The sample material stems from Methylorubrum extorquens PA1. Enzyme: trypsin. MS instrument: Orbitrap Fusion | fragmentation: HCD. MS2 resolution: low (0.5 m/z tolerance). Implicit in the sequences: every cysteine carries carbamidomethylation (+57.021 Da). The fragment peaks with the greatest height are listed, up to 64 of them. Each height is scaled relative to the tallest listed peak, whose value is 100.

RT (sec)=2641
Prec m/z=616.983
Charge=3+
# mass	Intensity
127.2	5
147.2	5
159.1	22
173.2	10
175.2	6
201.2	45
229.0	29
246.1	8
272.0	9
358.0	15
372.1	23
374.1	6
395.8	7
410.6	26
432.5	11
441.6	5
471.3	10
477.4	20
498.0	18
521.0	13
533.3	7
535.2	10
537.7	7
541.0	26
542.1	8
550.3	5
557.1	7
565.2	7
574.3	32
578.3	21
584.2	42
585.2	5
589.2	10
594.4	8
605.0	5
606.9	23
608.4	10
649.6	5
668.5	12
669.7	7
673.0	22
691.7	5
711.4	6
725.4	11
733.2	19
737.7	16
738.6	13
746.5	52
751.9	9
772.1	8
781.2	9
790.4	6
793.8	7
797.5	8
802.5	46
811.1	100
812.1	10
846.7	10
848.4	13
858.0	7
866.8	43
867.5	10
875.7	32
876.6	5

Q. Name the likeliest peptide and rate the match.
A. VEEFDFEAANRRPLR 0.99

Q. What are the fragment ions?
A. y7^2+ = 441.6, y8^2+ = 477.4, y10^3+ = 410.6, y11^2+ = 673.0, y12^2+ = 746.5, y12^3+ = 498.0, y14^2+ = 875.7, y14^3+ = 584.2, b2 = 229.0, b3 = 358.0, b12^2+ = 733.2, b13^2+ = 781.2, y4 or y13^3+ = 541.0, y6 or y13^2+ = 811.1